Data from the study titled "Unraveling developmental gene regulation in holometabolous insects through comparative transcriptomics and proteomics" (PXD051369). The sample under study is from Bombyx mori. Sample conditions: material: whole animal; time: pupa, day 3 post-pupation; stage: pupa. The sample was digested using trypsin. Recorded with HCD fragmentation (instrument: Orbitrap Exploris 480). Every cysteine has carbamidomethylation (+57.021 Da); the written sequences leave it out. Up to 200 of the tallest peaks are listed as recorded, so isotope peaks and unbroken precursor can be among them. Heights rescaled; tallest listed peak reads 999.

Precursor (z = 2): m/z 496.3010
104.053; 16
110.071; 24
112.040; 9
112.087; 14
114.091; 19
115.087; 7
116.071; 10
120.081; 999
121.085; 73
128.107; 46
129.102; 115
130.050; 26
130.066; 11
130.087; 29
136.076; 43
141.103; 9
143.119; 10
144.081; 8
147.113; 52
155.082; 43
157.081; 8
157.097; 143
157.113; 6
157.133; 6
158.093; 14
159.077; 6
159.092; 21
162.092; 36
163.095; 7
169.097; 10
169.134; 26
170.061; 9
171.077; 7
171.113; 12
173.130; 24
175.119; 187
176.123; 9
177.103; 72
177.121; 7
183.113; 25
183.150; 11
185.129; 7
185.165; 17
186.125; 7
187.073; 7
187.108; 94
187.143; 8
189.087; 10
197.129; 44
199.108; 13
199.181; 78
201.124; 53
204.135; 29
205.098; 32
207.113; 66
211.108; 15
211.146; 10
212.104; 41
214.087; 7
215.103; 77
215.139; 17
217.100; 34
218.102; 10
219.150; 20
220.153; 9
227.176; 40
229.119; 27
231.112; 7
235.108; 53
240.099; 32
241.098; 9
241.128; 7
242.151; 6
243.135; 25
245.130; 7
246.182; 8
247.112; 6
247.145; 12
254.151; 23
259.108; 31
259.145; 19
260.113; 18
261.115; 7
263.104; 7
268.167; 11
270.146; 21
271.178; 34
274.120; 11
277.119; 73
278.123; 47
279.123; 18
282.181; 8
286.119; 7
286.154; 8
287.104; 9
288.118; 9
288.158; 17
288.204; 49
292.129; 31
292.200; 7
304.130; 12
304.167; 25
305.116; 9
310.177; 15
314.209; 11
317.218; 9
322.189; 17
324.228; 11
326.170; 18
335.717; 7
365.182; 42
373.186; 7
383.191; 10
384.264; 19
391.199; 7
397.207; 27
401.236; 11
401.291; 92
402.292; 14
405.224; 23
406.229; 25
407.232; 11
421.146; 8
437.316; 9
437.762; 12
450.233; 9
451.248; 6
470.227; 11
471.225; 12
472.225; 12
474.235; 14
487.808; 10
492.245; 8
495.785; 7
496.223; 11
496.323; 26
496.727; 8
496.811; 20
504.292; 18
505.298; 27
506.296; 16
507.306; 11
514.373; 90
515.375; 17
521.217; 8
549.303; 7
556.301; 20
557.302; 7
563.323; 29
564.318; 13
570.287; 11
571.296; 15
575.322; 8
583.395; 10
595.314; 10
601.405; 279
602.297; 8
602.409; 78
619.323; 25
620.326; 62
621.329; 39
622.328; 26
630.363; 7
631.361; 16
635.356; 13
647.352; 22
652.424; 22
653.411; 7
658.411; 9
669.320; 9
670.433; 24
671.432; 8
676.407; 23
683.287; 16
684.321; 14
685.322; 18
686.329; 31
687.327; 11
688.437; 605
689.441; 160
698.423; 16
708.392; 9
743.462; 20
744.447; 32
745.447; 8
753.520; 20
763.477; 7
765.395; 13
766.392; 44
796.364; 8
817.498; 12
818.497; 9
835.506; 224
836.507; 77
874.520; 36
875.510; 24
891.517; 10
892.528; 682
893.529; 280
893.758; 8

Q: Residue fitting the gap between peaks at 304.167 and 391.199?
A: gap=87.032; residue=serine (S); residue mass=87.032

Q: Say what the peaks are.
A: 175.119 (y(1)+ +R), 288.204 (y(2)+ +L), 401.291 (y(3)+ +L), 514.373 (y(4)+ +L), 601.405 (y(5)+ +S), 688.437 (y(6)+ +S), 835.506 (y(7)+ +F), 892.528 (y(8)+ +G), 157.097 (b(2)+ +VG), 304.167 (b(3)+ +F), 391.199 (b(4)+ +S), 158.093 (y(1)-NH3+), 271.178 (y(2)-NH3+), 384.264 (y(3)-NH3+), 583.395 (y(5)-H2O+), 292.200 (y(5)-H2O++), 670.433 (y(6)-H2O+), 335.717 (y(6)-H2O++), 874.520 (y(8)-H2O+), 875.510 (y(8)-NH3+), 437.762 (y(8)-H2O++), 286.154 (b(3)-H2O+), 373.186 (b(4)-H2O+), 129.102 (a(2)+), 173.130 (int. SL-CO), 177.103 (int. GF-CO), 183.113 (int. SL-H2O), 199.181 (int. LL-CO), 201.124 (int. SL), 205.098 (int. GF), 207.113 (int. FS-CO), 217.100 (int. FS-H2O), 227.176 (int. LL), 235.108 (int. FS), 270.146 (int. SSL-H2O), 274.120 (int. GFS-H2O), 288.158 (int. SSL), 292.129 (int. GFS), 314.209 (int. SLL), 112.087 (immonium R-NH3), 120.081 (immonium F), 121.085 (immonium F isotope), 176.123 (y(1)+ isotope), 218.102 (int. FS-H2O isotope), 402.292 (y(3)+ isotope), 515.375 (y(4)+ isotope), 602.409 (y(5)+ isotope), 671.432 (y(6)-H2O+ isotope), 689.441 (y(6)+ isotope), 836.507 (y(7)+ isotope), 893.529 (y(8)+ isotope)

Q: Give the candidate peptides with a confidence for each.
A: VGFSSLLLR - secure

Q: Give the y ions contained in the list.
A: y1, y2, y3, y4, y5, y6, y7 and y8.

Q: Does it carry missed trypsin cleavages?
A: No site was missed.

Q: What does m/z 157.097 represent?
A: The annotation at m/z 157.097 is b(2)+, which stands for the first 2 residues (VG), charge 1+.

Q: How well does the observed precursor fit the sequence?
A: The m/z calculates to 496.3004, so the error is +1.2 ppm.